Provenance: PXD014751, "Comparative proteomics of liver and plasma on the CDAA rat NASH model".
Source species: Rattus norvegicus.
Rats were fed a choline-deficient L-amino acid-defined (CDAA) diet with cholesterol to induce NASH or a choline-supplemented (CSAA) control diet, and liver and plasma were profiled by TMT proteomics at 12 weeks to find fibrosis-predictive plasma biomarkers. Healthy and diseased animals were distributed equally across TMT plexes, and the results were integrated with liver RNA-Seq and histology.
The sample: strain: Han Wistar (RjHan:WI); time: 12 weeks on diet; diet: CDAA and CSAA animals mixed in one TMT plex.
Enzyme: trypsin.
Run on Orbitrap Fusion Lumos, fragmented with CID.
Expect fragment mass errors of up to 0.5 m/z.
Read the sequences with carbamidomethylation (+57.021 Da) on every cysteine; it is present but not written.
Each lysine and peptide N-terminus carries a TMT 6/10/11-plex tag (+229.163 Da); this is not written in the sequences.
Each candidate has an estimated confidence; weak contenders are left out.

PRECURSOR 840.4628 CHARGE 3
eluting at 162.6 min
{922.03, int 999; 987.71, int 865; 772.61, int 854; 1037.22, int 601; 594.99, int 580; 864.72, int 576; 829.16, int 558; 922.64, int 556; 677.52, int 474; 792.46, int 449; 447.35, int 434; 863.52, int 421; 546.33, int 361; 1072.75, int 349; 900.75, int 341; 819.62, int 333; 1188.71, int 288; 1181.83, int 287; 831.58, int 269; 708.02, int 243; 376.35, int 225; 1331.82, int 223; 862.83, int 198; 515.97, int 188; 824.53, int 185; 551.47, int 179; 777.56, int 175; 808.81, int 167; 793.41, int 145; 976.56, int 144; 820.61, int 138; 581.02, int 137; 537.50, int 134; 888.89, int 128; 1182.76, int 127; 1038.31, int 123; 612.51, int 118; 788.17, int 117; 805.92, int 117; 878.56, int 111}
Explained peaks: 376.35 = y1+ +K, 447.35 = y2+ +A, 546.33 = y3+ +V, 677.52 = y4+ +M, 792.46 = y5+ +D, 863.52 = y6+ +A, 976.56 = y7+ +L, 1331.82 = y10+ +PEE, 819.62 = b3+ +TKM, 515.97 = b5++ +PN, 551.47 = b6++ +A, 1188.71 = b7+ +S, 594.99 = b7++, 708.02 = b9++ +PE, 772.61 = b10++ +E, 829.16 = b11++ +L, 864.72 = b12++ +A, 922.03 = b13++ +D, 987.71 = b14++ +M, 1037.22 = b15++ +V, 1072.75 = b16++ +A, 793.41 = y5+ isotope, 820.61 = b3+ isotope
Peptide: TKMPNASPEELADMVAK (0.99)
Chemical formula: C101[13C]12H190N23[15N]3O33S2
Monoisotopic mass: 2518.3744 Da
Precursor error: -3.1 ppm
Bonds covered: 12 of 16
Measured neutral mass: 2518.367 Da